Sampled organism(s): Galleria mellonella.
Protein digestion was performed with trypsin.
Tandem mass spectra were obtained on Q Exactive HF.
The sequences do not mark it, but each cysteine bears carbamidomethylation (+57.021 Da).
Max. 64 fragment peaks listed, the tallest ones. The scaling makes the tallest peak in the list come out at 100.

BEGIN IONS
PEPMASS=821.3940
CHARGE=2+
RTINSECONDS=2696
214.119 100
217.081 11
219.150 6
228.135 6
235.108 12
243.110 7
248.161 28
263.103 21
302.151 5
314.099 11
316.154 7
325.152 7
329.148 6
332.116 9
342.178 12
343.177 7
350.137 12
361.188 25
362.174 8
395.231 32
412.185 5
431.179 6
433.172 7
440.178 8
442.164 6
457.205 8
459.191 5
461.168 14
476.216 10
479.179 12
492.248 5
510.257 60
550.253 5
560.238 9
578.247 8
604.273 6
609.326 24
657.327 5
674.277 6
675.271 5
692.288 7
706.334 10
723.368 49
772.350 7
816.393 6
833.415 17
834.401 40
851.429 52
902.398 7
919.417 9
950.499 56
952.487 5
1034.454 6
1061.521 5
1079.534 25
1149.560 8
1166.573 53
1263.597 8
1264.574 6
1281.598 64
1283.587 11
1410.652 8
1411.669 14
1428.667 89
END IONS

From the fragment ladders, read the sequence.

The neutral mass is 1640.773 Da for the 2+ precursor at m/z 821.3940.

y series, read from the C-terminus, starting from water plus a proton (19.018):
y2 248.161: +229.143 = possibly K + T (order not shown)
y3 395.231: +147.070 = F
y4 510.257: +115.026 = D
y5 609.326: +99.069 = V
y6 723.368: +114.042 = N
y7 851.429: +128.061 = Q
y8 950.499: +99.070 = V
y9 1079.534: +129.035 = E
y10 1166.573: +87.039 = S
y11 1281.598: +115.025 = D
y12 1428.667: +147.069 = F
Mass difference, last y ion to MH+: 213.11 = possibly G + R, or N + V (order not shown)

b series | from N-terminus | start H+ (1.007):
b2 214.119: +213.112 = possibly G + R, or N + V (order not shown)
b3 361.188: +147.069 = F
b4 476.216: +115.028 = D
b6 692.288: +216.072 = possibly D + T, or E + S (order not shown)
b8 919.417: +227.129 = possibly A + R, or L/I + N, or Q + V (order not shown)

Result: <gap 213.112>FDSEVQNVDF<gap 229.143>, incomplete where a mass is shown.

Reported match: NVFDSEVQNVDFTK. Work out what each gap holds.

Gap 213.112 -> NV (213.111)
Gap 229.143 -> TK (229.143)
Its calculated mass is 1640.768 Da, and the precursor gives 1640.773.

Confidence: 99%
Peak identities:
214.119 b2
1428.667 y12
1281.598 y11
510.257 y4
950.499 y8
1166.573 y10
851.429 y7
723.368 y6
834.401 y7-NH3
395.231 y3
248.161 y2
1079.534 y9
361.188 b3
609.326 y5
263.103 FD internal
833.415 y7-H2O
235.108 FD-CO internal
479.179 FDSE internal
350.137 FDS internal
342.178 VQN internal
217.081 SE internal
476.216 b4
919.417 b8
362.174 VFD internal
1410.652 y12-H2O
457.205 QNVD internal
1263.597 y11-H2O
343.177 b3-H2O
243.110 QN internal
692.288 b6
902.398 b8-NH3
1264.574 y11-NH3
228.135 VQ internal
674.277 b6-H2O
329.148 NVD internal
431.179 DSEV internal
1061.521 y9-H2O
492.248 y4-H2O
459.191 b4-NH3
675.271 b6-NH3